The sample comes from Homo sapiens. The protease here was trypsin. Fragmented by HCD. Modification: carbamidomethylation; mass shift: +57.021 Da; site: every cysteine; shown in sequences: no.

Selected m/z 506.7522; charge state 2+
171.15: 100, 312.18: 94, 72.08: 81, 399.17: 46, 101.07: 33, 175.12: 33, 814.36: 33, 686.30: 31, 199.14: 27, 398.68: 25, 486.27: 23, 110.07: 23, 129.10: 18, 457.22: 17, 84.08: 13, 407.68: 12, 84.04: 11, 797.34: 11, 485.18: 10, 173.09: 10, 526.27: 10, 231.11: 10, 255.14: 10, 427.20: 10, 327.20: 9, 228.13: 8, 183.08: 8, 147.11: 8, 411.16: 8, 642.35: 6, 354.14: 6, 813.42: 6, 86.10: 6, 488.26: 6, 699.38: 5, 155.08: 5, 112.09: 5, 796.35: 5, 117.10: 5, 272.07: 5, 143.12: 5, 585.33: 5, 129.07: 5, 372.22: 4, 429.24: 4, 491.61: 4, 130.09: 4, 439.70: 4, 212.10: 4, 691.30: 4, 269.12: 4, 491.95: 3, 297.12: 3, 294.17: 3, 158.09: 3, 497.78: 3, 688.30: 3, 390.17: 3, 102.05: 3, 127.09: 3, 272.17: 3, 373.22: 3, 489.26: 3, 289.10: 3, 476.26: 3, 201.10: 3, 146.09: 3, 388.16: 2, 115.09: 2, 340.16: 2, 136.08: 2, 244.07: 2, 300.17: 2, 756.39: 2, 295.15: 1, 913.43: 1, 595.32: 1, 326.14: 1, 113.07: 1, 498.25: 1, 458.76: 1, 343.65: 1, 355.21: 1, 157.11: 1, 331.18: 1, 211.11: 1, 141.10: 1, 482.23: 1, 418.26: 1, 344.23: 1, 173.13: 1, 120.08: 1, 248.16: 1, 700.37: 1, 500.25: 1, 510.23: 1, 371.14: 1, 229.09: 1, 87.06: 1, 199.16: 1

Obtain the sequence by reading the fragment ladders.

Charge 2+ and m/z 506.7522 put the neutral mass of the precursor at 1011.490 Da.

y series, C-terminal end first, starting from the mass of water plus a proton (19.018):
y1 175.12: +156.10 = R
y2 312.18: +137.06 = H
y3 427.20: +115.02 = D
y4 526.27: +99.07 = V
y5 686.30: +160.03 = C(+57.02)
y6 814.36: +128.06 = Q
y7 913.43: +99.07 = V
Beyond the last y ion, up to the whole peptide (MH+): 99.07 = V

Series: b; read from: N-terminus; start: a proton (1.007):
b2 199.14: +198.13 = a mass that would fit V + V
b3 327.20: +128.06 = Q

The peptide matched here is VVQCVDHR; its mass is calculated as 1011.492 Da.

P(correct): 0.99
Ions assigned: y1 (175.12), y2 (312.18), y3 (427.20), y4 (526.27), y5 (686.30), y5++ (343.65), y6 (814.36), y6++ (407.68), y7 (913.43), y7++ (457.22), b2 (199.14), b3 (327.20), y1-H2O (157.11), y1-NH3 (158.09), y2-H2O (294.17), y2-NH3 (295.15), y6-H2O (796.35), y6-NH3 (797.34), y6-H2O++ (398.68), y6-NH3++ (399.17), a2 (171.15), internal-VQ (228.13), internal-QC (289.10), internal-VQC (388.16), imm V (72.08), imm Q-NH3 (84.04), imm Q (101.07), imm H (110.07), imm R-NH3 (112.09)